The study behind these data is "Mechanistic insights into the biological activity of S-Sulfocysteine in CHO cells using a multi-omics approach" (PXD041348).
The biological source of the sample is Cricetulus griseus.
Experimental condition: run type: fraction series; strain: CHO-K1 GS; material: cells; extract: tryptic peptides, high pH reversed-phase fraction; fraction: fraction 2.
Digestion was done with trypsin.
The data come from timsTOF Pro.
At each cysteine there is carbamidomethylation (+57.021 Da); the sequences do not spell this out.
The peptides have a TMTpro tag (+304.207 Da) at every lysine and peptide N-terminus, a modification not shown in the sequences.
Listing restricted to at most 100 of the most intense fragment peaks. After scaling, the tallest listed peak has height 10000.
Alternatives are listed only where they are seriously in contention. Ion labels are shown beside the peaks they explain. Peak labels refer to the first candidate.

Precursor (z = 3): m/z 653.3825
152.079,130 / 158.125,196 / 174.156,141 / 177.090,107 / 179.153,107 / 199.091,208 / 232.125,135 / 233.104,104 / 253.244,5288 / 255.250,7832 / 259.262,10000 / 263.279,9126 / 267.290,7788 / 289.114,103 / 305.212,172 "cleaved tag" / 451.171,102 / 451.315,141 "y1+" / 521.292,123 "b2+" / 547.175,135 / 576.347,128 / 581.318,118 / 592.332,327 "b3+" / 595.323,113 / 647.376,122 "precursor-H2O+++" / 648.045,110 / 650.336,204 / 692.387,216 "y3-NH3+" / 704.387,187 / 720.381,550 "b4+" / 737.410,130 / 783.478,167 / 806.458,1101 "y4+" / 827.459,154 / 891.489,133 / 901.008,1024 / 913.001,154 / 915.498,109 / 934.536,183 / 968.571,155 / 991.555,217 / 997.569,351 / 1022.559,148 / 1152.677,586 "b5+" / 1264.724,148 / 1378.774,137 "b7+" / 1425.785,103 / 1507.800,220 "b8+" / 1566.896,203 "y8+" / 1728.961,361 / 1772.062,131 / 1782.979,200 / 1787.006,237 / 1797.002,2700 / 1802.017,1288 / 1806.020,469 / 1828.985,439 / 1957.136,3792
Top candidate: SEAQKPEEK (fairly confident, 90%)
Mods: only the fixed ones
Share of listed intensity explained: 7%
Backbone bonds with an ion: 7 of 8
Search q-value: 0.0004
Order not fixed by the main ion series: P6-E7